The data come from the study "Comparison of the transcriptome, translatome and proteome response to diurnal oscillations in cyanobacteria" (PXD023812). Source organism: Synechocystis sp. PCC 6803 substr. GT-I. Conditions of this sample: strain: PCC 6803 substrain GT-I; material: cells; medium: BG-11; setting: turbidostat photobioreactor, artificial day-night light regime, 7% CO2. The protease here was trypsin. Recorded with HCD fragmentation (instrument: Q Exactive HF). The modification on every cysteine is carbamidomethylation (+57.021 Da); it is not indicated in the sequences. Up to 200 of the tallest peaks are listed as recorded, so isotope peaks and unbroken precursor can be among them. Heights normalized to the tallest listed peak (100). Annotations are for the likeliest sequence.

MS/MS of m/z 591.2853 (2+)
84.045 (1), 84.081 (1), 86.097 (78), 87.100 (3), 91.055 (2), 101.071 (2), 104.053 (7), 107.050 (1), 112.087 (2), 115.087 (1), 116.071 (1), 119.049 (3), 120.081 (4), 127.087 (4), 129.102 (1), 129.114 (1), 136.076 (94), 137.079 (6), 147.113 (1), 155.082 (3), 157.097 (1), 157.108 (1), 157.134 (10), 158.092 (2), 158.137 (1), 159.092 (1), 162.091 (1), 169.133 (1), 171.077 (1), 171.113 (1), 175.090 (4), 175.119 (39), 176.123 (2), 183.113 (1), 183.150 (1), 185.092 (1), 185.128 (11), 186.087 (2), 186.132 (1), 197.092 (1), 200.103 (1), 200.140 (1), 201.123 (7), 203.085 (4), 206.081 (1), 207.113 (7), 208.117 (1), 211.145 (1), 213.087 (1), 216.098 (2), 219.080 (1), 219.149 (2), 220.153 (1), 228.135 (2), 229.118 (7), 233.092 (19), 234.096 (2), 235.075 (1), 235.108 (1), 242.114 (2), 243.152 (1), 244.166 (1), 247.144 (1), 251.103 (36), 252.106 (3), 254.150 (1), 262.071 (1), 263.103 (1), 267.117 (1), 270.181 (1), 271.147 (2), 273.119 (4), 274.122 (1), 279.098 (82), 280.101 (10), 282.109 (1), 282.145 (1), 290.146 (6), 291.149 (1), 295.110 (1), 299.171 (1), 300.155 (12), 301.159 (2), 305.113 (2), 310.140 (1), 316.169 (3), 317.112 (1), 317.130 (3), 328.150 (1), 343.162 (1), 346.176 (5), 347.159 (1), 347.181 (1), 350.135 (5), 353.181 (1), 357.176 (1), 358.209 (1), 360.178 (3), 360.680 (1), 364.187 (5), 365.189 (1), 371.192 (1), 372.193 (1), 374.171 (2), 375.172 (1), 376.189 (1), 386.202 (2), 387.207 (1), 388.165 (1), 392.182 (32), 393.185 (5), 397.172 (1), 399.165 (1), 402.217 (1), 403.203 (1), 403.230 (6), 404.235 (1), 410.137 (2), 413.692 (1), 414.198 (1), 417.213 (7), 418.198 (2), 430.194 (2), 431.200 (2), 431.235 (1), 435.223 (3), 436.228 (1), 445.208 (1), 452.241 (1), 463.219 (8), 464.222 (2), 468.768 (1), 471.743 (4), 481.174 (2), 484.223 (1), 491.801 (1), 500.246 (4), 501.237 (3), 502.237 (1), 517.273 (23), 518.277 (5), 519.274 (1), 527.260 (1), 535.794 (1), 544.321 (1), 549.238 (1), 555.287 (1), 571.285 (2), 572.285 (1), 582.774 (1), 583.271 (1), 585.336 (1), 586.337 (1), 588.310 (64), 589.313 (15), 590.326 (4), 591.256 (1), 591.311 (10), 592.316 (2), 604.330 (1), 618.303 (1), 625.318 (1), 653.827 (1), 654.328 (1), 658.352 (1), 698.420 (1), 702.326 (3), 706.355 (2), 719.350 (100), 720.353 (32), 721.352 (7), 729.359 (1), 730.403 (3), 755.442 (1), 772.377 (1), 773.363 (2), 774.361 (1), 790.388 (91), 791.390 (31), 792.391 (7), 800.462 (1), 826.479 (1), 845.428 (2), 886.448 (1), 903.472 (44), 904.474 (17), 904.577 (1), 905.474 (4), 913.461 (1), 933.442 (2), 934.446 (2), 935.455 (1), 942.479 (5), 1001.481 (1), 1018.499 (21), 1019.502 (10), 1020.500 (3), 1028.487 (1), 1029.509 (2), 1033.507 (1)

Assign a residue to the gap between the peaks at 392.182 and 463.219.
The residue matching the gap of 71.037 is alanine (A), residue mass 71.037.

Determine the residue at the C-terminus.
That is arginine (R).

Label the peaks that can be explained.
86.10 -> imm. L/I | 87.10 -> imm. L/I 13C | 104.05 -> imm. M | 112.09 -> imm. R-NH3 | 129.11 -> imm. R | 136.08 -> imm. Y | 137.08 -> imm. Y 13C | 157.11 -> y1-H2O | 157.13 -> LA-CO internal | 158.09 -> y1-NH3 | 158.14 -> LA-CO internal 13C | 175.09 -> AM-CO internal | 175.12 -> y1 | 176.12 -> y1 13C | 185.13 -> LA internal | 186.09 -> AN internal | 186.13 -> LA internal 13C | 200.14 -> NI-CO internal | 201.12 -> DL-CO internal | 203.09 -> AM internal | 228.14 -> NI internal | 229.12 -> DL internal | 251.10 -> a2 | 252.11 -> a2 13C | 273.12 -> y2-NH3 | 274.12 -> AMA internal | 279.10 -> b2 | 280.10 -> b2 13C | 290.15 -> y2 | 291.15 -> y2 13C | 299.17 -> ANI internal | 300.16 -> DLA internal | 301.16 -> DLA internal 13C | 316.17 -> LAM internal | 317.13 -> MAN internal | 343.16 -> NID internal | 360.18 -> y6^2+ | 360.68 -> y6^2+ 13C | 364.19 -> a3 | 365.19 -> a3 13C | 374.17 -> b3-H2O | 375.17 -> b3-H2O 13C | 386.20 -> y3-NH3 | 387.21 -> LAMA internal | 388.17 -> AMAN internal | 392.18 -> b3 | 393.19 -> b3 13C | 403.23 -> y3 | 404.24 -> y3 13C | 414.20 -> ANID internal | 435.22 -> a4 | 436.23 -> a4 13C | 445.21 -> b4-H2O | 452.24 -> y8^2+ | 463.22 -> b4 | 464.22 -> b4 13C | 500.25 -> y4-NH3 | 501.24 -> y9-NH3^2+ | 517.27 -> y4 | 518.28 -> y4 13C | 571.29 -> y5-NH3 | 572.29 -> y5-NH3 13C | 582.77 -> parent-NH3^2+ | 583.27 -> parent-NH3^2+ 13C | 588.31 -> y5 | 589.31 -> y5 13C | 702.33 -> y6-NH3 | 719.35 -> y6 | 720.35 -> y6 13C | 721.35 -> y6 13C2 | 772.38 -> y7-H2O | 773.36 -> y7-NH3 | 774.36 -> y7-NH3 13C | 790.39 -> y7 | 791.39 -> y7 13C | 792.39 -> y7 13C2 | 886.45 -> y8-NH3 | 903.47 -> y8 | 904.47 -> y8 13C | 905.47 -> y8 13C2 | 1001.48 -> y9-NH3 | 1018.50 -> y9 | 1019.50 -> y9 13C | 1020.50 -> y9 13C2

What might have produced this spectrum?
YDLAMANIDR 0.99